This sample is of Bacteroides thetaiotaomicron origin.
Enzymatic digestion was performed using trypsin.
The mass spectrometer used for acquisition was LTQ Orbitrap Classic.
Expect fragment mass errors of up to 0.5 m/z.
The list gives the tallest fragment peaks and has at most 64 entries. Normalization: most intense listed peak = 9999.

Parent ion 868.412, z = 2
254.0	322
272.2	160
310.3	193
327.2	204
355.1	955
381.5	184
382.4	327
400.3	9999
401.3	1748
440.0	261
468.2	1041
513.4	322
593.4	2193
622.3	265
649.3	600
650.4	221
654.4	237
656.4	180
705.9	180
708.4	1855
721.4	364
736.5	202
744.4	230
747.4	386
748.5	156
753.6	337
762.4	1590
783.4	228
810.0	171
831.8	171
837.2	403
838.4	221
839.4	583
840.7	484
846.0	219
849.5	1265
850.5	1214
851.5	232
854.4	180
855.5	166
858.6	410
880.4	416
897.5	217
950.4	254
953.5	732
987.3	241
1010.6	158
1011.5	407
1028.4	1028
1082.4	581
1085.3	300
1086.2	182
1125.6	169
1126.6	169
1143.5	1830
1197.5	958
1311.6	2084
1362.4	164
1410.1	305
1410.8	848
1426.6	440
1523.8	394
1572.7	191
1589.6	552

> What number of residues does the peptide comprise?
The peptide has 15 residues.

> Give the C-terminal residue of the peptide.
Lysine, i.e. K.

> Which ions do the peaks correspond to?
310.3 is y2 +YK | 593.4 is y5 +PDA | 708.4 is y6 +D | 839.4 is y7 +M | 953.5 is y8 +N | 1082.4 is y9 +E | 1197.5 is y10 +D | 1311.6 is y11 +N | 1410.8 is y12 +V | 1523.8 is y13 +I | 762.4 is y13++ | 654.4 is b6 | 783.4 is b7 +E | 897.5 is b8 +N | 1028.4 is b9 +M | 1143.5 is b10 +D | 1426.6 is b13 +PDA | 1589.6 is b14 +Y | 468.2 is y8-H2O++ | 880.4 is b8-NH3 | 1010.6 is b9-H2O | 1011.5 is b9-NH3 | 1125.6 is b10-H2O | 1572.7 is b14-NH3

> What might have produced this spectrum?
IVIVNDENMDPDAYK (99%)

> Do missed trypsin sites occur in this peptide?
No.

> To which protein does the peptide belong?
SusD family (ERS852557_04146, A0A174W5N2), residues 162 to 176.

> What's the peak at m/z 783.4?
m/z 783.4 = b7; the first 7 residues (IVIVNDE), charge 1+.